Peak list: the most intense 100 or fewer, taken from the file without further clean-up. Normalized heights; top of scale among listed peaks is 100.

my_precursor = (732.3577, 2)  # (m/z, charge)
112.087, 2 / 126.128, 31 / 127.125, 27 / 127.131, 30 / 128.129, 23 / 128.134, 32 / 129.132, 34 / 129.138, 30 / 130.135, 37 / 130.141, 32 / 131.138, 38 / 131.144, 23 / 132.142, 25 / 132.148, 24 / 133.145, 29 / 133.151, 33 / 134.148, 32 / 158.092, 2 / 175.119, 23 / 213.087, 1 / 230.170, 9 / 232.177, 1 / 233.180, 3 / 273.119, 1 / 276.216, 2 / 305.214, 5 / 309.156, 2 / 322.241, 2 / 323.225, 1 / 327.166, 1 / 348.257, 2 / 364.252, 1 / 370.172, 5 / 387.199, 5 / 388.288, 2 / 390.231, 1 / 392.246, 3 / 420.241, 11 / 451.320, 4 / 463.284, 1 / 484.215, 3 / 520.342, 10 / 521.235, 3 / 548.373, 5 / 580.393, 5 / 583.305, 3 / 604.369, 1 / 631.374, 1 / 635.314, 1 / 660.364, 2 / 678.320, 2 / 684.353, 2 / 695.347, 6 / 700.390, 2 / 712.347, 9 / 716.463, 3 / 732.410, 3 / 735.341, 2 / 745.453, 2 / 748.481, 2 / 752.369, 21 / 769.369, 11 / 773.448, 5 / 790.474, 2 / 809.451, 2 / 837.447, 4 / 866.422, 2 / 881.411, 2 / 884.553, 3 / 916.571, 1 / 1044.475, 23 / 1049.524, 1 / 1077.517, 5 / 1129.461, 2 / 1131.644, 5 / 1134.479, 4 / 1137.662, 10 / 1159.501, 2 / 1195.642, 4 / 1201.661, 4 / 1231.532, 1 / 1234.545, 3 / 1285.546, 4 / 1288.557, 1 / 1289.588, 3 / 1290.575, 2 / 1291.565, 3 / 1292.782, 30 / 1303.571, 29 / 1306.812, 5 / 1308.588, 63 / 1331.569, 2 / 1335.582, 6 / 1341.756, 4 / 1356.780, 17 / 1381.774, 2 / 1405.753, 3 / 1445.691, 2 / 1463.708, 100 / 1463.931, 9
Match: [+304.2071]-DYEGPPNPDR
Reliability: 99%
Modifications: a TMTpro tag on the N-terminus; Bonds covered: 7 of 9; Taxon: Python bivittatus; Precursor neutral mass: 1462.701 Da
Labelled peaks: 112.087 = Imm-R-NH3 | 126.128 = reporter ion | 127.125 = reporter ion | 127.131 = reporter ion | 128.129 = reporter ion | 128.134 = reporter ion | 129.132 = reporter ion | 129.138 = reporter ion | 130.135 = reporter ion | 130.141 = reporter ion | 131.138 = reporter ion | 131.144 = reporter ion | 132.142 = reporter ion | 132.148 = reporter ion | 133.145 = reporter ion | 133.151 = reporter ion | 134.148 = reporter ion | 158.092 = y1-NH3 | 175.119 = y1 | 273.119 = y2-NH3 | 305.214 = whole tag | 309.156 = int. PPN | 370.172 = y3-NH3 | 387.199 = y3 | 392.246 = a1 | 420.241 = b1 | 484.215 = y4-NH3 | 521.235 = int. PPNPD | 583.305 = b2 | 678.320 = y6-NH3 | 684.353 = a3 | 695.347 = y6 | 712.347 = b3 | 735.341 = y7-NH3 | 752.369 = y7 | 769.369 = b4 | 866.422 = b5 | 881.411 = y8 | 1044.475 = y9 | 1049.524 = a7 | 1077.517 = b7 | 1289.588 = b9 | 1290.575 = b9 M+1 | 1463.708 = precursor

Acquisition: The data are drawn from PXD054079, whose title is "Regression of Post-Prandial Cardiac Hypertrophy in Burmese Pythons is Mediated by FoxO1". The sample derives from Python bivittatus. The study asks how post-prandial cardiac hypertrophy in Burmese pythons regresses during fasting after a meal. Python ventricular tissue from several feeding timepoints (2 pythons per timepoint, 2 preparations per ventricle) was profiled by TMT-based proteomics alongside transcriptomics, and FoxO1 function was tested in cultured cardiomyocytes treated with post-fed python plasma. Experimental condition: material: heart ventricle tissue; mixed: pooled feeding timepoints (TMT multiplex). Digest: trypsin. Acquisition was done on Q Exactive HF-X. Fragments with a clear isotope pattern were recalculated as singly charged ions.